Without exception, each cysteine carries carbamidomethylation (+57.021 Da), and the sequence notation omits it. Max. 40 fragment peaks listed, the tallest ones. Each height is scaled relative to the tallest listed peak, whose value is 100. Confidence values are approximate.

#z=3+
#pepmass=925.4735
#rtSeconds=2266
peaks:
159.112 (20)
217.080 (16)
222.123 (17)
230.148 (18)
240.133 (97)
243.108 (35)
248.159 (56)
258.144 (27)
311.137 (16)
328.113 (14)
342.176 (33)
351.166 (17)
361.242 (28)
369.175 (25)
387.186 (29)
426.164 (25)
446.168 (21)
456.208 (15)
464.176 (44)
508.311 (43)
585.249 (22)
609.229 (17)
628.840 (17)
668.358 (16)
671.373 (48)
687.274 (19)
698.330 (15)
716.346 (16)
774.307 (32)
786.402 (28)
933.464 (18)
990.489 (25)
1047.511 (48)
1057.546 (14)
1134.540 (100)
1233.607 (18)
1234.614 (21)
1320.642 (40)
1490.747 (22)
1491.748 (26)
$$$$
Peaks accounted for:
| m/z | ion |
|---|---|
| 248.159 | y2 |
| 361.242 | y3 |
| 508.311 | y4 |
| 671.373 | y5 |
| 786.402 | y6 |
| 933.464 | y7 |
| 990.489 | y8 |
| 1047.511 | y9 |
| 1134.540 | y10 |
| 1233.607 | y11 |
| 1320.642 | y12 |
| 1490.747 | y14 |
| 258.144 | b2 |
| 387.186 | b3 |
| 716.346 | b6 |
| 1057.546 | b9 |
| 240.133 | b2-H2O |
| 369.175 | b3-H2O |
| 456.208 | b4-H2O |
| 585.249 | b5-H2O |
| 698.330 | b6-H2O |
| 230.148 | a2 |
| 217.080 | ES internal |
| 243.108 | NQ internal |
| 311.137 | YF internal |
| 342.176 | VNQ internal |
| 426.164 | FDY internal |
| 1234.614 | y11 isotope |
| 1491.748 | y14 isotope |
Peptide matches: {"EKESELKVNQVGLSVSGGFDYFITK": 0.99}
Modifications: none; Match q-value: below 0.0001; Source protein: Uncharacterized protein (Fjoh_3442, A5FEB7); Residues: 122-146; Protein's organism: Flavobacterium johnsoniae; Measured neutral mass: 2773.399 Da; Order not fixed by the main ion series: E1-K2, S4-L6, K7-N9, Q10-V11, G12-L13, T24-K25

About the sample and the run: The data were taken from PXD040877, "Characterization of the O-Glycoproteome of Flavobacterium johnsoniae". The sample originates from Flavobacterium johnsoniae UW101. Sample conditions: strain: UW101; material: soluble fraction; extract: SDS-PAGE gel bands, trypsin digest. Protein digestion was performed with trypsin. The data come from Orbitrap Fusion Lumos.